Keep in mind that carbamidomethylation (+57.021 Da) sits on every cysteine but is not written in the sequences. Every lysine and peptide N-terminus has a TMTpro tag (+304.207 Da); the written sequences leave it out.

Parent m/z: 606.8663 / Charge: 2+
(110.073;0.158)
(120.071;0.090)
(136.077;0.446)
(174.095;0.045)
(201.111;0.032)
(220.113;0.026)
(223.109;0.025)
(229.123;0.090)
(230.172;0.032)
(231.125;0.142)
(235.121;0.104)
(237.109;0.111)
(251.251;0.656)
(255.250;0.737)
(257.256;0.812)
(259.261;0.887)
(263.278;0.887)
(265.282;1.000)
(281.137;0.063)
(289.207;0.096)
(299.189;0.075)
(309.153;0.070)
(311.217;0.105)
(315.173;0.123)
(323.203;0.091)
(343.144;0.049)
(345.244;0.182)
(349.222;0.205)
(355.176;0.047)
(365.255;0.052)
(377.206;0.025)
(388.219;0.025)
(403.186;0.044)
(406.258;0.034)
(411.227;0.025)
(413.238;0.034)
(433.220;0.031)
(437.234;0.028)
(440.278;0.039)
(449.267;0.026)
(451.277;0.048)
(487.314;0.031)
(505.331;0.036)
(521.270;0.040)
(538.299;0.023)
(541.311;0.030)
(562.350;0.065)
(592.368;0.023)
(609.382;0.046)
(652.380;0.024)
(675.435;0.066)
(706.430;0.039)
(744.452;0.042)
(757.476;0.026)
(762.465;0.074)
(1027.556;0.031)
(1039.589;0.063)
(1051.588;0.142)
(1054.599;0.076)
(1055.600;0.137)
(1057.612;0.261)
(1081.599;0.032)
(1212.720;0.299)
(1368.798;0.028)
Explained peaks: [(136.077, "imm Y"), (449.267, "b(2)"), (521.270, "y(4)-NH3"), (538.299, "y(4)"), (562.350, "b(3)"), (675.435, "b(4)"), (744.452, "b(5)-H2O"), (762.465, "b(5)"), (1212.720, "parent")]
Potential peptides: {"GSILSYLR": "fairly high, 90%"}
Modified residues: only the fixed ones; Theoretical neutral mass: 1211.7199 Da; Intensity explained: 11%; Bond coverage: 4 of 7; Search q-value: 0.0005; Measured neutral mass: 1211.718 Da

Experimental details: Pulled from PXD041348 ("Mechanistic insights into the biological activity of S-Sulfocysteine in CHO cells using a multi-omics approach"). The sample is from Cricetulus griseus. Conditions of this sample: run type: fraction series; strain: CHO-K1 GS; material: cells; extract: tryptic peptides, high pH reversed-phase fraction; fraction: fraction 4. The peptides result from digestion with trypsin. The data come from timsTOF Pro.